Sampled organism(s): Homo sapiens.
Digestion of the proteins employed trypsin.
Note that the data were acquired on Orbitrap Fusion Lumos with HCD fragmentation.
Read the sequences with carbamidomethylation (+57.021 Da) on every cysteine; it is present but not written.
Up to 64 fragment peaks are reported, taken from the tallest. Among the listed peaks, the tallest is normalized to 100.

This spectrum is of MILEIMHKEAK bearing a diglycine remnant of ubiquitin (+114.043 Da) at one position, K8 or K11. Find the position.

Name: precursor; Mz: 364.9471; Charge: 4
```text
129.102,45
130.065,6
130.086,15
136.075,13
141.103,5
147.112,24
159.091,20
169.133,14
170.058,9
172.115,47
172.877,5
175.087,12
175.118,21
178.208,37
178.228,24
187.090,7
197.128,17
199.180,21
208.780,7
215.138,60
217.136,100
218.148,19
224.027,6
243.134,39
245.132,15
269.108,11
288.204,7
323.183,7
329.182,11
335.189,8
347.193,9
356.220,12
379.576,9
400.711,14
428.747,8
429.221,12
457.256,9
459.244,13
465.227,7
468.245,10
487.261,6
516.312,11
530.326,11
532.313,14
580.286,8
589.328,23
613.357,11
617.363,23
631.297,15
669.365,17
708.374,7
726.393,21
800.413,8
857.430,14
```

The site is K8: MILEIMHK[+114.0429]EAK. y1 at 147.112, y2 at 218.148 and y3 at 347.193 can be matched with the modification on K8, but not with it on K11.

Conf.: confident
Fragment assignments: {"217.136": "a2", "129.102": "y1-H2O", "147.112": "y1", "589.328": "y4", "726.393": "y5", "218.148": "y2", "245.132": "b2", "130.086": "y1-NH3", "857.430": "y6", "429.221": "y6++", "356.220": "internal ILE", "329.182": "y3-H2O", "347.193": "y3", "580.286": "internal HK[+114.0429]EA", "708.374": "y5-H2O", "487.261": "b4"}